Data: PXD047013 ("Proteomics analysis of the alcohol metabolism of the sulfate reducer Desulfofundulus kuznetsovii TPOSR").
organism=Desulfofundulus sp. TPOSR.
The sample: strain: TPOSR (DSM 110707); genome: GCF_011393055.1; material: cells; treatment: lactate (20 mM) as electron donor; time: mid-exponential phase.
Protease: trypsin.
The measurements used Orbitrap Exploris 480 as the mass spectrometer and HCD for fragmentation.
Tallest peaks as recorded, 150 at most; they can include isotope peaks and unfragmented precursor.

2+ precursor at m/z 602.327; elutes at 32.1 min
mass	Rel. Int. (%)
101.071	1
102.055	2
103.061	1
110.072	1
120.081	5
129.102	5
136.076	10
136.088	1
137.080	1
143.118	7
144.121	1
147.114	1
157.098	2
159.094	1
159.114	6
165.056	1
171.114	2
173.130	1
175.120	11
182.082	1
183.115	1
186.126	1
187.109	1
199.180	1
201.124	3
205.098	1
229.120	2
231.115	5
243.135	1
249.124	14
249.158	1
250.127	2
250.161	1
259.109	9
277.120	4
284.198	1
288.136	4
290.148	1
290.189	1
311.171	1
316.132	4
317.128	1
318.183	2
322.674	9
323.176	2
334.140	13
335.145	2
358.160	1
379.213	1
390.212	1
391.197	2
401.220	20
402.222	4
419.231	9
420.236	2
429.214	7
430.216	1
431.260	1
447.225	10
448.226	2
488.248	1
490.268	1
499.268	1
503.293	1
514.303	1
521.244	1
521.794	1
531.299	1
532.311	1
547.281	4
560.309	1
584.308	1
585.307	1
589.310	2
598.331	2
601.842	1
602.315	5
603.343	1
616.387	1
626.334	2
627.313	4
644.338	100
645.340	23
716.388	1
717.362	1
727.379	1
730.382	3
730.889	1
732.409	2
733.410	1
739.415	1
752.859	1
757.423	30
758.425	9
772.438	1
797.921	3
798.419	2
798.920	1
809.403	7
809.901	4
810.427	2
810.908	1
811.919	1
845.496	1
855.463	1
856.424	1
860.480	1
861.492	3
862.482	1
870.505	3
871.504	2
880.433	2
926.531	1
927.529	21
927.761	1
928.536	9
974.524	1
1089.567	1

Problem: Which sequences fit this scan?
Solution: EFGIIPGVTDR
Probability correct: 99%

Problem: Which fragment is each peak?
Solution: a1+ at 102.055 | imm(F) at 120.081 | int(GV-CO) at 129.102 | int(GI-CO) at 143.118 | int(GI-CO) iso1 at 144.121 | int(GV) at 157.098 | int(GI) at 171.114 | int(VT-CO) at 173.130 | y1+ at 175.120 | int(VT-H2O) at 183.115 | int(VT) at 201.124 | int(FG) at 205.098 | a2+ at 249.124 | a2+ iso1 at 250.127 | b2-H2O+ at 259.109 | b2+ at 277.120 | int(GII) at 284.198 | y2+ at 290.148 | b3-H2O+ at 316.132 | int(FGI) at 318.183 | y6++ at 322.674 | y6++ iso1 at 323.176 | b3+ at 334.140 | b3+ iso1 at 335.145 | y7++ at 379.213 | y3+ at 391.197 | a4+ at 419.231 | a4+ iso1 at 420.236 | b4-H2O+ at 429.214 | b4-H2O+ iso1 at 430.216 | b4+ at 447.225 | b4+ iso1 at 448.226 | y4+ at 490.268 | a5+ at 532.311 | y5+ at 547.281 | b5+ at 560.309 | y6-H2O+ at 626.334 | y6-NH3+ at 627.313 | y6+ at 644.338 | y6+ iso1 at 645.340 | y7-H2O+ at 739.415 | y7+ at 757.423 | y7+ iso1 at 758.425 | y8+ at 870.505 | y8+ iso1 at 871.504 | y9+ at 927.529 | y9+ iso1 at 928.536
Likely interfering peptide: RDLGGVEEAYQEVWR, 3+, precursor 602.97. Ions: y4+ at 589.310 | b6+ at 598.331 | b7+ at 727.379 | b8+ at 856.424 | y6+ at 880.433